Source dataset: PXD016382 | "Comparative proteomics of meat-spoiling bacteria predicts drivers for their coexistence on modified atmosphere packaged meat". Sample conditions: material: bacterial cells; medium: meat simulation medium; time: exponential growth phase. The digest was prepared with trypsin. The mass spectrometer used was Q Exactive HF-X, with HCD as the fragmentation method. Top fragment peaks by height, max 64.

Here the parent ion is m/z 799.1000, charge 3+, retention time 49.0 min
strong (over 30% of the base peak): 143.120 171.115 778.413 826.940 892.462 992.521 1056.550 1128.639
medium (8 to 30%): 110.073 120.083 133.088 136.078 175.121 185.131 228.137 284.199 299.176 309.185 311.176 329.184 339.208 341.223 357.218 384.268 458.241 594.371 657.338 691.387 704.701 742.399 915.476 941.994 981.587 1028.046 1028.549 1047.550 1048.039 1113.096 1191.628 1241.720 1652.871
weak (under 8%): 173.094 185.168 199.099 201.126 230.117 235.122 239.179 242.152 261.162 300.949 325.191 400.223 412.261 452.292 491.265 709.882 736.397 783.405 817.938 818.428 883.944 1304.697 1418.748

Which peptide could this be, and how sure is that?
GIIGATVMPHNLYLHSSISQTR (prob. 99%)

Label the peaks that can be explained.
826.94 is y14++ | 778.41 is y7 | 1056.55 is y19++ | 143.12 is a2 | 892.46 is y15++ | 992.52 is y17++ | 171.12 is b2 | 1028.55 is y18++ isotope | 915.48 is y8 | 941.99 is y16++ | 742.40 is y20+++ | 1191.63 is y10 | 704.70 is y19+++ | 1113.10 is y20++ | 1028.05 is y18++ | 1652.87 is y14 | 136.08 is Imm-Y | 458.24 is y8++ | 384.27 is a5 | 1048.04 is y19-NH3++ | 341.22 is b4 | 110.07 is Imm-H | 228.14 is internal-NL | 311.18 is internal-ISQ-H2O | 284.20 is b3 | 329.18 is internal-ISQ | 691.39 is y6 | 594.37 is b7-H2O | 1047.55 is y19-H2O++ | 175.12 is y1 | 235.12 is internal-PH | 242.15 is internal-IGA | 491.27 is y4 | 817.94 is y14-H2O++ | 818.43 is y14-NH3++ | 1418.75 is y12 | 230.12 is internal-QT | 709.88 is y12++ | 201.13 is internal-TV | 883.94 is y15-NH3++ | 412.26 is b5 | 173.09 is internal-AT